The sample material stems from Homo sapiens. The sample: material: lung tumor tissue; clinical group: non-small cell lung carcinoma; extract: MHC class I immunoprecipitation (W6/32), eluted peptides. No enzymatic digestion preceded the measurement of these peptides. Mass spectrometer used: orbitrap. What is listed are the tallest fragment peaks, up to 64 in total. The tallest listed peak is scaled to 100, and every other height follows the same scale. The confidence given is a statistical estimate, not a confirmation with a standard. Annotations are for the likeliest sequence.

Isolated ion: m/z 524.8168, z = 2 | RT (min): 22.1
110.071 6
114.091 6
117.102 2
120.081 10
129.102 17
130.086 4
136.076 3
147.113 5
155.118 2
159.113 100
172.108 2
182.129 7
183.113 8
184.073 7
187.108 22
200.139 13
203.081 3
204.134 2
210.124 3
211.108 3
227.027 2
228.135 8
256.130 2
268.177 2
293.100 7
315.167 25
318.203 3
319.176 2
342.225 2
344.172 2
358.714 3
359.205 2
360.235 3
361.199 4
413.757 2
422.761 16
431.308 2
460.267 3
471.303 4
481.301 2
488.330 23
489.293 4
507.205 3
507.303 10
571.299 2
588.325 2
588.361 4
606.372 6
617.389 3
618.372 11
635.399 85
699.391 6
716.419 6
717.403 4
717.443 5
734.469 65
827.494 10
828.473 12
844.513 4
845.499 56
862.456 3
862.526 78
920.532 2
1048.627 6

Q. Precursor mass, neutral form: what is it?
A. It is 1047.619 Da, since (m/z − 1.00728) × 2 gives that value.

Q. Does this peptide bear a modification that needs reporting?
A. No, there is none to report.

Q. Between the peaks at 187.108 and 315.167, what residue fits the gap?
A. Spacing 128.059 -> glutamine (Q), residue mass 128.059.

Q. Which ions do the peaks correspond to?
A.
147.11 → y(1) +K
431.31 → y(3) +RK
488.33 → y(4) +G
635.40 → y(5) +F
318.20 → y(5)++
734.47 → y(6) +V
862.53 → y(7) +Q
481.30 → y(8)++ +V
187.11 → b(2) +SV
315.17 → b(3) +Q
129.10 → y(1)-H2O
130.09 → y(1)-NH3
471.30 → y(4)-NH3
618.37 → y(5)-NH3
717.44 → y(6)-NH3
845.50 → y(7)-NH3
159.11 → a(2)
1048.63 → prec
200.14 → int(VQ-CO)
228.14 → int(VQ)
342.23 → int(GRK)
361.20 → int(FGR)
460.27 → int(VFGR)
489.29 → int(FGRK)
120.08 → Imm-F

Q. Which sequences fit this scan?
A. SVQVFGRKK
Confidence: almost certain, 99%

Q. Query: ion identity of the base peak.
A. m/z 159.113 is identified as a(2), representing the first 2 residues (SV), charge 1+, minus CO.

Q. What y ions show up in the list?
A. y1, y3, y4, y5, y6, y7 and y8.

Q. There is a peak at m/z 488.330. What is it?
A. The signal at m/z 488.330 corresponds to y(4), namely the last 4 residues (GRKK), charge 1+.

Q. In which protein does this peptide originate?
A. Small ribosomal subunit protein uS9 (RPS16, P62249), residues 9 to 17.